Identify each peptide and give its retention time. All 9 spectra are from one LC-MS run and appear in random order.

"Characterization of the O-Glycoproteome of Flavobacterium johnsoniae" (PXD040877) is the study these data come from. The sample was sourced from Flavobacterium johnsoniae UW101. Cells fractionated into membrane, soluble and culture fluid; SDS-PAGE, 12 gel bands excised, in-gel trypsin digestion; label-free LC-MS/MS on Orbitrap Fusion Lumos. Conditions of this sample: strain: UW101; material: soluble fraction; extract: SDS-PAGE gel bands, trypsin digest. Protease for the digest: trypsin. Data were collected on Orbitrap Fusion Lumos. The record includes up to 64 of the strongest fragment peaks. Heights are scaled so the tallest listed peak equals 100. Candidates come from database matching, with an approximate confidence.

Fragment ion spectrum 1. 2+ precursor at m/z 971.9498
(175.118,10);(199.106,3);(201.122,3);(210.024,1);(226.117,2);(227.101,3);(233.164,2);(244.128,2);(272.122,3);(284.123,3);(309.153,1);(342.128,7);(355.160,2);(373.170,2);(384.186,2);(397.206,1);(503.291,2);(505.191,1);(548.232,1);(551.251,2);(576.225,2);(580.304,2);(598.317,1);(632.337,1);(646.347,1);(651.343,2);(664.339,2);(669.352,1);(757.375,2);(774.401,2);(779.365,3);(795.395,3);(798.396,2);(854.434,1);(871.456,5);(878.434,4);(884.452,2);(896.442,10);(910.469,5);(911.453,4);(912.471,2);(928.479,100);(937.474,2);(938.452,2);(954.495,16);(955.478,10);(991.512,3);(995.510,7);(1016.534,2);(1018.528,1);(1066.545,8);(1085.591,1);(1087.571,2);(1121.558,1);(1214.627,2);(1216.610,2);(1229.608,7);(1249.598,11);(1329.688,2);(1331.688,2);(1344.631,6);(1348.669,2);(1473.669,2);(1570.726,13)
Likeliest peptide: DGVTPEDYAVTYEQSIR
Posterior probability: 99%
Peak assignments:
175.118 y1
244.128 a3
272.122 b3
342.128 internal PED
355.160 b4-H2O
373.170 b4
503.291 y4
505.191 internal PEDY
576.225 internal PEDYA
632.337 y5
795.395 y6
878.434 y7-H2O
896.442 y7
995.510 y8
1066.545 y9
1229.608 y10
1344.631 y11
1473.669 y12
1570.726 y13
Elution time: 38.0 minutes

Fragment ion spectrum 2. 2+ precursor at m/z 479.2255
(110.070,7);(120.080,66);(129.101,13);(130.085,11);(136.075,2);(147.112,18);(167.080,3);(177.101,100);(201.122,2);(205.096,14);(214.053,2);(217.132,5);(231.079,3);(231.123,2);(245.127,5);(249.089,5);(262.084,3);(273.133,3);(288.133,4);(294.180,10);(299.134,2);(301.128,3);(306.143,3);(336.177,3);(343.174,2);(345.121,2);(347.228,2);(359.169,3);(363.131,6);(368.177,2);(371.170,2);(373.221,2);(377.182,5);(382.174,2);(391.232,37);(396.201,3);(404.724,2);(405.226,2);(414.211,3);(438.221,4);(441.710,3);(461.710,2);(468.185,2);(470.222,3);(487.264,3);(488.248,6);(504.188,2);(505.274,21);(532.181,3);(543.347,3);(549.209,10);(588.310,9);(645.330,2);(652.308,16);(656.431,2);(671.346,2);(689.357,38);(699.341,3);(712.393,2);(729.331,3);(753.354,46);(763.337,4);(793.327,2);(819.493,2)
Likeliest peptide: GFTM[+15.9949]NPFK
Posterior probability: 99%
Peak assignments:
120.080 immonium F
129.101 y1-H2O
130.085 y1-NH3
147.112 y1
177.101 a2
205.096 b2
217.132 internal PF-CO
231.079 internal TM[+15.9949]-H2O
245.127 internal PF
249.089 internal TM[+15.9949]
262.084 internal M[+15.9949]N
288.133 b3-H2O
294.180 y2
306.143 b3
345.121 internal TM[+15.9949]N-H2O
359.169 internal NPF
363.131 internal TM[+15.9949]N
368.177 y6-H2O^2
373.221 y3-H2O
377.182 y6^2
391.232 y3
441.710 y7-H2O^2
470.222 precursor-H2O^2
487.264 y4-H2O
488.248 y4-NH3
505.274 y4
549.209 b5-H2O
588.310 y5-CH4SO
652.308 y5
689.357 y6-CH4SO
753.354 y6
793.327 b7-H2O
Probably mixed in: HYLPVSIK (2+), giving b2 301.128, y3 347.228, b3 414.211, y5 543.347, y6 656.431, y7 819.493
Elution time: 28.3 minutes

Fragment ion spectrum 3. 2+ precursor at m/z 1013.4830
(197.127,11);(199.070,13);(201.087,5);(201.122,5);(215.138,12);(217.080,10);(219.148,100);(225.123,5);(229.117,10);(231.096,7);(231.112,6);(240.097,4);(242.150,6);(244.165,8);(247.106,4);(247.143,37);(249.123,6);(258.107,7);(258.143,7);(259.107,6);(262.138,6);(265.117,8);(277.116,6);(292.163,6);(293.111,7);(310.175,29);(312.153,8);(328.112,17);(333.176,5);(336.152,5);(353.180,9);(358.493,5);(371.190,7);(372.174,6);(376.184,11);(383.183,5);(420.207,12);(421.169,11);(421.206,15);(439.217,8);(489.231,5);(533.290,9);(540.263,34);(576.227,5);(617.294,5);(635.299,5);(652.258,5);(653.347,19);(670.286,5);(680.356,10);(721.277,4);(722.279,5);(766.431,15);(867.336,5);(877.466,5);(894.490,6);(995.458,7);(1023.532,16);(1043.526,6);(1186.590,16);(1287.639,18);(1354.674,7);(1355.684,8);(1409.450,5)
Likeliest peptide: FVESEFTYEQLLTEYK
Posterior probability: 99%
Peak assignments:
197.127 internal LT-H2O
199.070 internal ES-H2O
201.122 internal VE-CO
215.138 internal LT
217.080 internal ES
219.148 a2
229.117 internal VE
231.096 internal TE
231.112 internal FT-H2O
240.097 internal EQ-H2O
242.150 internal QL
247.106 internal TY-H2O
247.143 b2
249.123 internal FT
258.107 internal EQ
259.107 internal EF-H2O
265.117 internal TY
277.116 internal EF
292.163 y2-H2O
293.111 internal YE
310.175 y2
353.180 internal EQL-H2O
371.190 internal EQL
376.184 b3
421.169 internal YEQ
421.206 y3-H2O
439.217 y3
540.263 y4
653.347 y5
766.431 y6
877.466 y7-NH3
894.490 y7
1023.532 y8
1186.590 y9
1287.639 y10
Elution time: 41.4 minutes

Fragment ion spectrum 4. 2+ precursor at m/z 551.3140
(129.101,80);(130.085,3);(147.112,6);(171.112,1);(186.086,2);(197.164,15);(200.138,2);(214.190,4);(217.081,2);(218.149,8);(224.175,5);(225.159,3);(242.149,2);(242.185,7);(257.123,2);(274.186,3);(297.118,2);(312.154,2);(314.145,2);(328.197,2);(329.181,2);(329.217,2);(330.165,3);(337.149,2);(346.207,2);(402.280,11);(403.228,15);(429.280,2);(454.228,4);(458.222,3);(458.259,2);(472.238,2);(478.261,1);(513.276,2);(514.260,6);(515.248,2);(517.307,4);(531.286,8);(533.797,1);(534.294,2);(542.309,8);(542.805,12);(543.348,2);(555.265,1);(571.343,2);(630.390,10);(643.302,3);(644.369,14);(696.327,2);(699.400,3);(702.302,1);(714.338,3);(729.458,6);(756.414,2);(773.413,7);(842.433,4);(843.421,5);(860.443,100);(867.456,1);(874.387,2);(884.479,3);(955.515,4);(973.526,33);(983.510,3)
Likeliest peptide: KISELQGQAK
Posterior probability: 99%
Peak assignments:
129.101 y1-H2O
130.085 y1-NH3
147.112 y1
186.086 internal QG
200.138 y2-H2O
214.190 a2
217.081 internal SE
218.149 y2
224.175 b2-H2O
225.159 b2-NH3
242.149 internal LQ
242.185 b2
257.123 internal GQA
312.154 internal ISE-H2O
314.145 internal QGQ
328.197 y3-H2O
329.181 y3-NH3
329.217 b3
330.165 internal ISE
346.207 y3
403.228 y4
458.222 internal SELQ
458.259 b4
478.261 b9^2
514.260 y5-NH3
531.286 y5
542.309 precursor-H2O^2
542.805 precursor-NH3^2
543.348 a5
571.343 b5
644.369 y6
699.400 b6
756.414 b7
773.413 y7
842.433 y8-H2O
843.421 y8-NH3
860.443 y8
867.456 b8-NH3
884.479 b8
955.515 b9
973.526 y9
Elution time: 19.6 minutes

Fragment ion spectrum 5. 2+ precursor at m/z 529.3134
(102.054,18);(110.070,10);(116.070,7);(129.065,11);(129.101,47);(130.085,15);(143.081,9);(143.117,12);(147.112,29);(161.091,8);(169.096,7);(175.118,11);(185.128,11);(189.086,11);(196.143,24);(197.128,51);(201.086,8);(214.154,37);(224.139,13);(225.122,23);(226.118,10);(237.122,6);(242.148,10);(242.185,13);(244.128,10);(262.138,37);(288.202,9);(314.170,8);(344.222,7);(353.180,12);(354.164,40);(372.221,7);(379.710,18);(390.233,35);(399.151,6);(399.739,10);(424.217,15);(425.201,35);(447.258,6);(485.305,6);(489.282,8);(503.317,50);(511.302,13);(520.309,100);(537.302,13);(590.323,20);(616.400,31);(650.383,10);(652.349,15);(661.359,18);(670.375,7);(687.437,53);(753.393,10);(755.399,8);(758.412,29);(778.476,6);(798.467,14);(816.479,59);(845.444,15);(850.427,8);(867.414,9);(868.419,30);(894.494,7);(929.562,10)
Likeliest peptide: QLEALLKDK
Posterior probability: 99%
Peak assignments:
102.054 immonium E
129.101 y1-H2O
130.085 y1-NH3
147.112 y1
185.128 internal AL
201.086 internal EA
214.154 a2
224.139 b2-H2O
225.122 b2-NH3
242.148 b2
242.185 internal LK
244.128 y2-H2O
262.138 y2
314.170 internal LEA
344.222 y6^2
353.180 b3-H2O
354.164 b3-NH3
372.221 y3-H2O
390.233 y3
399.739 y7-H2O^2
424.217 b4-H2O
425.201 b4-NH3
447.258 b8-H2O^2
485.305 y4-H2O
503.317 y4
520.309 precursor-H2O^2
537.302 b5-H2O
616.400 y5
650.383 b6-H2O
687.437 y6
778.476 b7-H2O
798.467 y7-H2O
816.479 y7
894.494 b8-NH3
929.562 y8
Elution time: 26.1 minutes

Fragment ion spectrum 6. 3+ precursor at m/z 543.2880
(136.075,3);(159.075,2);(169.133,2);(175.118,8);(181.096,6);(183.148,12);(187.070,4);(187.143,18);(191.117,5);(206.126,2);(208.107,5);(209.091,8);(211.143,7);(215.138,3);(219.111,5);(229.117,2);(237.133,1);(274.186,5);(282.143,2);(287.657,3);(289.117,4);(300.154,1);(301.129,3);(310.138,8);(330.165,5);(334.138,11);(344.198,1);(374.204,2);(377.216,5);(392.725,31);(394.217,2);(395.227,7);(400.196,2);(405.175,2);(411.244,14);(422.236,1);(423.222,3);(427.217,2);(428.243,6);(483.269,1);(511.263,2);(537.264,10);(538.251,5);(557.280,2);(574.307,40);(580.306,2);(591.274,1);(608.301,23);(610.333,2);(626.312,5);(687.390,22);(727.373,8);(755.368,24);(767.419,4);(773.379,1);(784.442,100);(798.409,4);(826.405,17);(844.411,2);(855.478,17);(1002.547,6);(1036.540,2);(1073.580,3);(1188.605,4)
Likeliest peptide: QPTIDAFAPLYHVR
Posterior probability: 99%
Peak assignments:
136.075 immonium Y
159.075 internal DA-CO
175.118 y1
183.148 internal PL-CO
187.070 internal DA
187.143 internal TI-CO
191.117 internal AF-CO
206.126 y3^2
208.107 b2-H2O
209.091 b2-NH3
211.143 internal PL
215.138 internal TI
219.111 internal AF
229.117 internal ID
237.133 internal HV
274.186 y2
287.657 y4^2
300.154 internal IDA
301.129 internal YH
310.138 b3-NH3
330.165 internal TID
334.138 internal DAF
344.198 y5^2
374.204 internal PLY
392.725 y6^2
394.217 y3-NH3
400.196 internal YHV
405.175 internal DAFA
411.244 y3
422.236 b4-H2O
423.222 b4-NH3
427.217 internal PTID
428.243 y7^2
511.263 internal PLYH
537.264 b5-H2O
538.251 b5-NH3
557.280 y4-NH3
574.307 y4
608.301 b6-H2O
610.333 internal PLYHV
626.312 b6
687.390 y5
727.373 b13^2
755.368 b7-H2O
767.419 y6-NH3
773.379 b7
784.442 y6
826.405 b8-H2O
844.411 b8
855.478 y7
1002.547 y8
1036.540 b10-H2O
1073.580 y9
1188.605 y10
Elution time: 35.6 minutes

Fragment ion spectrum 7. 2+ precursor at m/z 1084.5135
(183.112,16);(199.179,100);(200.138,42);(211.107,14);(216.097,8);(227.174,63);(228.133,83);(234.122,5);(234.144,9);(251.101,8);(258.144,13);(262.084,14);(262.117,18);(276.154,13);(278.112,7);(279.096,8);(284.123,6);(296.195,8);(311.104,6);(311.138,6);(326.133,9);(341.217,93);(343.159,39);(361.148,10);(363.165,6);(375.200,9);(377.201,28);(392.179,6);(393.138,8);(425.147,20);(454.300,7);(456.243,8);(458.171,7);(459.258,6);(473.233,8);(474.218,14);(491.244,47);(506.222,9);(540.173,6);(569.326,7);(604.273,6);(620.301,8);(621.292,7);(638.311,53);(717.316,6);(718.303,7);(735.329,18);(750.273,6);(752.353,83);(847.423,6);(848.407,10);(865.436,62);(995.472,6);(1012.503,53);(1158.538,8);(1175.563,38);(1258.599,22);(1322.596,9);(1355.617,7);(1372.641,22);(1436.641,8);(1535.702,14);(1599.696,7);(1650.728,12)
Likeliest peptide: LINLDYNM[+15.9949]YFLNFNTEK
Posterior probability: 99%
Peak assignments:
199.179 a2
200.138 internal IN-CO
216.097 internal NT
227.174 b2
228.133 internal IN
234.122 internal NF-CO
251.101 internal DY-CO
258.144 y2-H2O
262.084 internal NM[+15.9949]
262.117 internal NF
276.154 y2
278.112 internal YN
279.096 internal DY
311.104 internal M[+15.9949]Y
311.138 internal YF
341.217 b3
343.159 internal NLD
363.165 internal FNT
375.200 internal FLN
377.201 y3
392.179 internal LDY
393.138 internal DYN
425.147 internal YNM[+15.9949]
454.300 b4
456.243 internal INLD
458.171 internal M[+15.9949]YF
473.233 y4-H2O
474.218 y4-NH3
491.244 y4
506.222 internal NLDY
540.173 internal DYNM[+15.9949]
569.326 b5
620.301 y5-H2O
638.311 y5
735.329 y6-NH3
752.353 y6
847.423 y7-H2O
848.407 y7-NH3
865.436 y7
995.472 y8-NH3
1012.503 y8
1158.538 y9-NH3
1175.563 y9
1258.599 y10-CH4SO
1322.596 y10
1372.641 y11-CH4SO
1436.641 y11
1535.702 y12-CH4SO
1599.696 y12
1650.728 y13-CH4SO
Elution time: 43.7 minutes

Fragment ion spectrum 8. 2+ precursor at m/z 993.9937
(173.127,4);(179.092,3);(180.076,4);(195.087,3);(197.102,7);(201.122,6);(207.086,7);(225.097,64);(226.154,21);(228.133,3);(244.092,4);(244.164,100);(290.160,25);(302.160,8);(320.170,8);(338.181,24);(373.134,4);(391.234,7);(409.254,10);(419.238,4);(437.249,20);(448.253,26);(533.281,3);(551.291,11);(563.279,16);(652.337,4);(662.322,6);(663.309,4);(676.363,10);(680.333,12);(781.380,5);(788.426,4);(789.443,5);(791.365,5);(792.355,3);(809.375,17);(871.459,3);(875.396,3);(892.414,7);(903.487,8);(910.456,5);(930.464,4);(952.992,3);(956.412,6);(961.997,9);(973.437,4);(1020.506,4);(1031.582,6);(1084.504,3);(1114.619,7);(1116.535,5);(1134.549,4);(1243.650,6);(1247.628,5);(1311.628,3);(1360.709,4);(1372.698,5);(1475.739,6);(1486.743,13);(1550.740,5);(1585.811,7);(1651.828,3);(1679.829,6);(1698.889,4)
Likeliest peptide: HSLVNEEM[+15.9949]KNIIDGFPK
Posterior probability: 99%
Peak assignments:
173.127 internal SL-CO
197.102 a2
201.122 internal SL
207.086 b2-H2O
225.097 b2
226.154 y2-H2O
228.133 internal NI
244.092 internal NE
244.164 y2
320.170 b3-H2O
338.181 b3
373.134 internal NEE
391.234 y3
409.254 a4
419.238 b4-H2O
437.249 b4
448.253 y4
533.281 b5-H2O
551.291 b5
563.279 y5
652.337 a6
662.322 b6-H2O
663.309 b6-NH3
676.363 y6
680.333 b6
781.380 a7
789.443 y7
791.365 b7-H2O
792.355 b7-NH3
809.375 b7
892.414 b8-CH4SO
903.487 y8
956.412 b8
961.997 precursor-CH4SO^2
1020.506 b9-CH4SO
1031.582 y9
1084.504 b9
1114.619 y10-CH4SO
1134.549 b10-CH4SO
1247.628 b11-CH4SO
1311.628 b11
1360.709 b12-CH4SO
1372.698 y12-CH4SO
1475.739 b13-CH4SO
1486.743 y13-CH4SO
1550.740 y13
1585.811 y14-CH4SO
1679.829 b15-CH4SO
1698.889 y15-CH4SO
Elution time: 30.2 minutes

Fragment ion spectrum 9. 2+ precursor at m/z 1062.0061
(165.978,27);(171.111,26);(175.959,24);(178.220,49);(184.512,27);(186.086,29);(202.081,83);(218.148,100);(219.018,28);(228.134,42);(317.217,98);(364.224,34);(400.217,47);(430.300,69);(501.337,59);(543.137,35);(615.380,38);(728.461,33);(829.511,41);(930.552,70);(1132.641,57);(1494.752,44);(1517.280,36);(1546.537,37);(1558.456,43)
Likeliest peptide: AVGSNSNC[+57.0215]SNAMTTLNAIVAK
Posterior probability: 99%
Peak assignments:
171.111 b2
186.086 internal NA
202.081 internal SN
218.148 y2
228.134 b3
317.217 y3
400.217 internal TLNA
430.300 y4
501.337 y5
615.380 y6
728.461 y7
829.511 y8
930.552 y9
1132.641 y11
Elution time: 35.5 minutes